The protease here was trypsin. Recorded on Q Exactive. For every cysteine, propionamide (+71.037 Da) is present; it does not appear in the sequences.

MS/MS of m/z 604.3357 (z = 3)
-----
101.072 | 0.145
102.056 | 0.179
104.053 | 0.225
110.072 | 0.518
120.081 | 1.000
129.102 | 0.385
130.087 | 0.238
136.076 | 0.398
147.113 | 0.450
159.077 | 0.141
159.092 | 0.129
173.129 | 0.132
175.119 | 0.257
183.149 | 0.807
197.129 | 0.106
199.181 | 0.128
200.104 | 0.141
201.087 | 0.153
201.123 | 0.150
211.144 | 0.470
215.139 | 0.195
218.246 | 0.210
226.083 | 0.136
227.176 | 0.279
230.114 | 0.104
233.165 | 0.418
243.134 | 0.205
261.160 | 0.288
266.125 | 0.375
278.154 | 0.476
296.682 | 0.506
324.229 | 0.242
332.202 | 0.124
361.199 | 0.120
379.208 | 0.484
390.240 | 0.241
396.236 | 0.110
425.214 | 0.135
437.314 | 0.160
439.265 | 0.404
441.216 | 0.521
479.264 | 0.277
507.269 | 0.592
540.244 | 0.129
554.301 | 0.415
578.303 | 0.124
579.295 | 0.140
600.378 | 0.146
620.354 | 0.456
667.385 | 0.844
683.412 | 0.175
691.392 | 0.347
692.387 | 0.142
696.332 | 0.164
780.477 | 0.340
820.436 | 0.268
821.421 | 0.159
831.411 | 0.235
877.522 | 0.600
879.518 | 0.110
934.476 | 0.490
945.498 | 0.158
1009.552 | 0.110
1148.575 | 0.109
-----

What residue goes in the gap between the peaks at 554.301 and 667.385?
With a residue mass of 113.084, leucine or isoleucine (L/I) matches the gap of 113.084.

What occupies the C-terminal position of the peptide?
Lysine [K].

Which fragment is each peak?
mz,ion
147.11,y1
278.15,y2
441.22,y3
554.30,y4
667.39,y5
780.48,y6
877.52,y7
439.27,y7²⁺
379.21,b3
507.27,b4
620.35,b5
691.39,b6
820.44,b7
934.48,b8
129.10,y1-H2O
130.09,y1-NH3
361.20,b3-H2O
183.15,int. PI-CO
199.18,int. IL-CO
201.09,int. AE
211.14,int. PI
227.18,int. IL
266.13,int. QH
324.23,int. PIL
390.24,int. LLY
437.31,int. PILL
600.38,int. PILLY
101.07,immonium Q
102.06,immonium E
104.05,immonium M
110.07,immonium H
136.08,immonium Y

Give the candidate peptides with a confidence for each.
{"IQHQIAENPILLYMK": 0.99}

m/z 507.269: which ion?
m/z 507.269 is labelled b4, which refers to the first 4 residues (IQHQ), charge 1+.

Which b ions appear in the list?
b3, b4, b5, b6, b7 and b8.